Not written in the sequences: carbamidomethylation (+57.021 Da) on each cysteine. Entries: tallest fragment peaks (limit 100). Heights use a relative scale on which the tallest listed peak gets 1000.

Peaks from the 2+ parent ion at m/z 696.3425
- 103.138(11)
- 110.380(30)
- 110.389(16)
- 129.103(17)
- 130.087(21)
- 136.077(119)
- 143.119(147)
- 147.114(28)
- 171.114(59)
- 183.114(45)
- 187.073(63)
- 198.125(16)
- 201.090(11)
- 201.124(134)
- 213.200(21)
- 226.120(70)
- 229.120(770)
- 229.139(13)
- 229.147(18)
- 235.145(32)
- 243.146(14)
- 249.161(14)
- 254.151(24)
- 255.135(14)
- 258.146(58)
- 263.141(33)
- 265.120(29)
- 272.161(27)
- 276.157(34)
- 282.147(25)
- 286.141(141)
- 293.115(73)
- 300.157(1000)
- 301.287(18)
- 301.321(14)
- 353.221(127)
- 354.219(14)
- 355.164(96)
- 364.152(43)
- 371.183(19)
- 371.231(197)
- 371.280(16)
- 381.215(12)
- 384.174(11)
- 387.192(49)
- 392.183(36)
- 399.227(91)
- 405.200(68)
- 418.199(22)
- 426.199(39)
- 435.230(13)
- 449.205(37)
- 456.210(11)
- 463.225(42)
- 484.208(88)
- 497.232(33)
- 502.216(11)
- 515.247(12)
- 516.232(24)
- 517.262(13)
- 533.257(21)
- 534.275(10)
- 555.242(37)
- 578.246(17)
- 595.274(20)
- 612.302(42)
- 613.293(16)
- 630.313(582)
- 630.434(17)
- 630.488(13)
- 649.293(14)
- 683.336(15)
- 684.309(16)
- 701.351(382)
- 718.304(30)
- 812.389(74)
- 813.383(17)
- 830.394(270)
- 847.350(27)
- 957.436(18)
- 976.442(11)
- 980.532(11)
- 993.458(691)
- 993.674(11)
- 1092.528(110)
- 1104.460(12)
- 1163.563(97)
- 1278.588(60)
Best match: IDAVYEAPQEEK
Estimated confidence: confident
Next best: none in contention
Modified residues: none
Formula: C61H94N14O23
Calculated monoisotopic mass: 1390.6616 Da
Precursor error: +6.3 ppm
Intensity explained: 88%
From protein: 72 kDa type IV collagenase (MMP2, P08253)
Taxon: Homo sapiens
Measured neutral mass: 1390.670 Da
Residues whose order the peaks leave open: none
Annotation: 147.114 y1, 276.157 y2, 405.200 y3, 533.257 y4, 630.313 y5, 701.351 y6, 830.394 y7, 993.458 y8, 497.232 y8²⁺, 1092.528 y9, 1163.563 y10, 1278.588 y11, 229.120 b2, 300.157 b3, 399.227 b4, 129.103 y1-H2O, 130.087 y1-NH3, 258.146 y2-H2O, 387.192 y3-H2O, 515.247 y4-H2O, 516.232 y4-NH3, 612.302 y5-H2O, 683.336 y6-H2O, 812.389 y7-H2O, 282.147 b3-H2O, 381.215 b4-H2O, 201.124 a2, 272.161 a3, 371.231 a4, 143.119 int AV-CO, 171.114 int AV, 187.073 int DA, 198.125 int PQ-CO, 201.090 int EA, 226.120 int PQ, 235.145 int VY-CO, 263.141 int VY, 265.120 int YE-CO, 286.141 int DAV, 293.115 int YE, 355.164 int PQE, 364.152 int YEA, 392.183 int VYE, 426.199 int EAPQ, 449.205 int DAVY, 463.225 int AVYE, 484.208 int PQEE, 136.077 imm. Y

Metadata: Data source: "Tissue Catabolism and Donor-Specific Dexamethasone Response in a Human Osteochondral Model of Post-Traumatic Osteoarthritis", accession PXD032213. Taxonomy: Homo sapiens. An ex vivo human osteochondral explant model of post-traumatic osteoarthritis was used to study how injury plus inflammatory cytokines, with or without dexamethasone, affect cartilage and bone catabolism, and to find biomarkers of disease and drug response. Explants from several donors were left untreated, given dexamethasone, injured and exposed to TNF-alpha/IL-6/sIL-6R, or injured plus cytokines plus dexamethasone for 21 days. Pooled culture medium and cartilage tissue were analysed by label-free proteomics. Experimental condition: material: explant culture medium; clinical group: normal (Collins grade 0-1); treatment: mechanical injury + TNF-alpha/IL-6/sIL-6R; dose: 60% strain impact; 25 ng/mL TNF-alpha + 50 ng/mL IL-6 + 250 ng/mL sIL-6R; time: pooled medium days 3-21; medium: low-glucose phenol red-free DMEM. Proteolysis: trypsin. Instrument: Q Exactive HF-X (fragmentation by HCD).